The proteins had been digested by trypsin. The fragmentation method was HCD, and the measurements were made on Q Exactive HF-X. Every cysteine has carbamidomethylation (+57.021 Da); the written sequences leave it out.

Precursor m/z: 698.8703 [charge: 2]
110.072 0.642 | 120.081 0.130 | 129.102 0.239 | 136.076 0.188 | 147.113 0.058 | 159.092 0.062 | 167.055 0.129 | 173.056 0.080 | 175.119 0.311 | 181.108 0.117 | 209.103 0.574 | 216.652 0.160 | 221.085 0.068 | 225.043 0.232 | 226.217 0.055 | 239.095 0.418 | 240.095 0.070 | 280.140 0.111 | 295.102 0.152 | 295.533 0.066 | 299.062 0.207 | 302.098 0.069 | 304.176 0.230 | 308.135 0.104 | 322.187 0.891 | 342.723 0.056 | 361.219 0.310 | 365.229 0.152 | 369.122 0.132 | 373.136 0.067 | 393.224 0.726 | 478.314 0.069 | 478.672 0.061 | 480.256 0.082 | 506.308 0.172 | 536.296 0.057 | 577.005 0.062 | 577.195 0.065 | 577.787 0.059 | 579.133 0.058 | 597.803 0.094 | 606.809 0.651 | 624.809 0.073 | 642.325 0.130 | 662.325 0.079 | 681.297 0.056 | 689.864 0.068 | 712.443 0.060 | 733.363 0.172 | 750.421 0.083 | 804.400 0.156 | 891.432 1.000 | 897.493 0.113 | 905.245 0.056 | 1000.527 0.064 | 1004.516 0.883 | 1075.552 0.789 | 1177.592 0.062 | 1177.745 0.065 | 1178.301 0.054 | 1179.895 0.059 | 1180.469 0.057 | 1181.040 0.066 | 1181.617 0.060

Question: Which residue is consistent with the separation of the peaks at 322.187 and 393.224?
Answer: The separation is 71.037, consistent with alanine (A) at residue mass 71.037.

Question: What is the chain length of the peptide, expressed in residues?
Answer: It contains 13 residues.

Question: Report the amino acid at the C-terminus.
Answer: R = arginine.

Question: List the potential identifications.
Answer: LAHAISAAWDSVR
Match confidence: confident, 99%
Alternative assignments: none in contention

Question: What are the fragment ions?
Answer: {"y1 +R": 175.119, "y3 +SV": 361.219, "y5 +WD": 662.325, "y6 +A": 733.363, "y7 +A": 804.400, "y8 +S": 891.432, "y9 +I": 1004.516, "y10 +A": 1075.552, "y11²⁺ +H": 606.809, "y12²⁺ +A": 642.325, "b3 +LAH": 322.187, "b4 +A": 393.224, "b5 +I": 506.308, "y11-H2O²⁺": 597.803, "b3-H2O": 304.176, "a4": 365.229, "a5": 478.314, "precursor-H2O²⁺": 689.864, "internal AH-CO": 181.108, "internal AH": 209.103, "internal AHA": 280.140, "immonium H": 110.072, "immonium W": 159.092}

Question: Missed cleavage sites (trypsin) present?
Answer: Zero.